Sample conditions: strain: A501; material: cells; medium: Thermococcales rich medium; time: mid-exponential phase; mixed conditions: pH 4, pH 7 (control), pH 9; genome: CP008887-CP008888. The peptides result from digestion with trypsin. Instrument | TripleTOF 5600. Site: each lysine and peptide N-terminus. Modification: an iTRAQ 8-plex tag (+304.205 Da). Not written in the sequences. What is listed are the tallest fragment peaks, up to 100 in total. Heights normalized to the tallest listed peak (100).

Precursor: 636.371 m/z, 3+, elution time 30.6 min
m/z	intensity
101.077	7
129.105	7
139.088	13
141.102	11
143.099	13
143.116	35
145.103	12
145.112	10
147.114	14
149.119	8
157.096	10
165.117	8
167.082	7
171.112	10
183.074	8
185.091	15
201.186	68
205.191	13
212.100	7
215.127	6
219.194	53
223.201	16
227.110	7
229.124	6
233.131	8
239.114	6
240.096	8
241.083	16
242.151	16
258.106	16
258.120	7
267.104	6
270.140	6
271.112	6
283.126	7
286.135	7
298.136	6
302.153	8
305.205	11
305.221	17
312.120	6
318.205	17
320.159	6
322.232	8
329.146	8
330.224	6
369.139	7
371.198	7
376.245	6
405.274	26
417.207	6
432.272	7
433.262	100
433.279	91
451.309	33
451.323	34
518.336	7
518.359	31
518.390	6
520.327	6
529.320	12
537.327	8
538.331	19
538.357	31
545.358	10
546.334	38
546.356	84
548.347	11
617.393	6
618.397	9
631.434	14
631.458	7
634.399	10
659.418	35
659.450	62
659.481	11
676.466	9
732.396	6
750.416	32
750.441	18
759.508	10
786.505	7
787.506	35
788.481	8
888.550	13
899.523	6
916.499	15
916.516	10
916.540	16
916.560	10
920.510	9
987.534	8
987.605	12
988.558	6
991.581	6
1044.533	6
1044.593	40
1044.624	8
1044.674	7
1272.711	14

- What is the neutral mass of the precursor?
  Computed: 1906.091 Da. Method: (m/z − 1.00728) × 3.

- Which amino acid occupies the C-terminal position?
  Lysine (K).

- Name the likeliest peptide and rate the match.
  QLLQEAGIDPSK (0.99)

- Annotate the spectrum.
  433.28 (b_1) | 546.36 (b_2) | 659.45 (b_3) | 1044.59 (b_7) | 787.51 (b_4) | 451.32 (y_1) | 538.36 (y_2) | 518.36 (a_2) | 405.27 (a_1) | 750.44 (y_4) | 318.21 (y_3^2) | 916.54 (b_5) | 242.15 (int. AGI) | 631.43 (a_3) | 1272.71 (b_9) | 888.55 (a_5) | 529.32 (b_2-17) | 987.61 (b_6) | 759.51 (a_4) | 920.51 (y_6) | 618.40 (y_3-17) | 329.15 (int. QEA) | 371.20 (int. LQE) | 432.27 (y_5^2) | 520.33 (y_2-18) | 617.39 (y_3-18) | 991.58 (y_7) | 732.40 (y_4-18) | 899.52 (b_5-17)